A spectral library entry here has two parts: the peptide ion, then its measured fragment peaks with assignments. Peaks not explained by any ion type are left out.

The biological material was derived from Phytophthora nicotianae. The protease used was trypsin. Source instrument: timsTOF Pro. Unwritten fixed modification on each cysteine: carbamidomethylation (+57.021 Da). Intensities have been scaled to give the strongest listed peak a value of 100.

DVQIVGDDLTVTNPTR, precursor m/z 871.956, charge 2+
341.222	2	int. VQI
343.164	29	b3
373.221	12	y3
428.252	3	a4
456.248	44	b4
487.264	12	y4
538.293	2	b5-NH3
555.319	40	b5
588.315	30	y5
612.339	14	b6
687.385	17	y6
727.370	6	b7
788.429	26	y7
814.431	6	y15++
842.395	8	b8
901.524	10	y8
937.459	3	b9-H2O
955.477	10	b9
1016.555	13	y9
1028.534	2	a10
1038.508	4	b10-H2O
1056.534	7	b10
1131.573	20	y10
1137.588	8	b11-H2O
1155.609	3	b11
1171.565	2	y11-NH3
1188.595	100	y11
1256.644	4	b12
1287.666	57	y12
1400.756	25	y13
1510.802	13	y14-H2O
1528.803	30	y14
Estimated confidence: 99%

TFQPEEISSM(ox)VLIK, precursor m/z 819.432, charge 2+
221.131	2	a2
249.128	3	b2
377.185	16	b3
603.275	2	b5
619.386	1	y5
706.418	5	y6
729.453	2	y7-CH4SO
732.325	3	b6
793.452	21	y7
810.921	4	prec-NH3++
845.408	5	b7
906.533	6	y8
914.440	1	b8-H2O
932.447	2	b8
1035.584	6	y9
1243.685	1	y11-H2O
1261.678	100	y11
1371.724	23	y12-H2O
1389.736	59	y12
1637.848	87	prec
Estimated confidence: 99%

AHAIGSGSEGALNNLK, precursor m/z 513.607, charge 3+
280.140	15	b3
342.178	7	int. LNN
374.242	8	y3
393.228	18	b4
421.229	5	y8-NH3++
450.249	9	b5
471.253	11	y4-NH3
488.283	36	y4
519.266	9	b6-H2O
537.282	5	b6
576.293	10	b7-H2O
594.301	37	b7
601.369	64	y5
663.322	46	b8-H2O
672.409	12	y6
681.334	48	b8
712.398	13	y7-NH3
729.426	100	y7
810.386	6	b9
840.461	19	y8-H2O
858.474	19	y8
867.408	20	b10
910.444	4	a11
938.438	14	b11
Estimated confidence: 99%

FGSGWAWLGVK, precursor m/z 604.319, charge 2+
303.208	6	y3
331.144	5	b4-H2O
402.177	3	int. SGWA
416.288	16	y4
507.237	13	a5
517.221	6	b5-H2O
535.235	12	b5
588.259	9	b6-H2O
602.368	47	y5
673.407	100	y6
792.345	6	b7
859.485	52	y7
905.433	2	b8
916.504	58	y8
962.451	6	b9
985.521	16	y9-H2O
1003.541	96	y9
1042.555	27	y10-H2O
1060.565	88	y10
1207.630	80	prec
Estimated confidence: 99%

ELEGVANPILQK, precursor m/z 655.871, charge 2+
354.171	5	b3-H2O
372.182	5	b3
411.188	11	b4-H2O
598.402	34	y5
712.435	45	y6
713.351	4	b7
783.472	100	y7
882.536	22	y8
939.562	27	y9
1050.577	6	y10-H2O
1051.580	7	y10-NH3
1068.612	40	y10
Estimated confidence: 99%